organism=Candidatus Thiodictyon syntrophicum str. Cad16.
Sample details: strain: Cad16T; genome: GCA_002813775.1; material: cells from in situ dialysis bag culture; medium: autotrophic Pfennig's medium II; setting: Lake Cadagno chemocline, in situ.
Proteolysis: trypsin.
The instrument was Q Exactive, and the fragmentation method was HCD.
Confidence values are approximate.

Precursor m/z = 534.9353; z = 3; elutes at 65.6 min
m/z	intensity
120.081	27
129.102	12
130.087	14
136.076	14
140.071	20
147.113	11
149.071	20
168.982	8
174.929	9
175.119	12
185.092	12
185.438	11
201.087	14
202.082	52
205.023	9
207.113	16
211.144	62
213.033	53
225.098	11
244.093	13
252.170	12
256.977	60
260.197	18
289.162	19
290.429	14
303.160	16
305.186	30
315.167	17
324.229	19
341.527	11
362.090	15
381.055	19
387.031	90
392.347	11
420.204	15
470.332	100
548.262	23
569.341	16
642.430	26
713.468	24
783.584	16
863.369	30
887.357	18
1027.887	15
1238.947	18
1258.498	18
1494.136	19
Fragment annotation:
y1 175.119
y2 289.162
y3 420.204
y4 548.262
y7 863.369
b2 202.082
b3 315.167
Shortlist:
1) SNIIQALDAEQMNR [99%]
Modifications: none
Chemical formula: C65H111N21O24S
Calculated monoisotopic mass: 1601.7832 Da
Precursor error: +0.6 ppm
Share of listed intensity explained: 15%
Source protein: Large ribosomal subunit protein bL19 (rplS, A0A2K8UF92)
Taxon: Candidatus Thiodictyon
Order taken from the database: S1-N2, I4-L7, D8-E10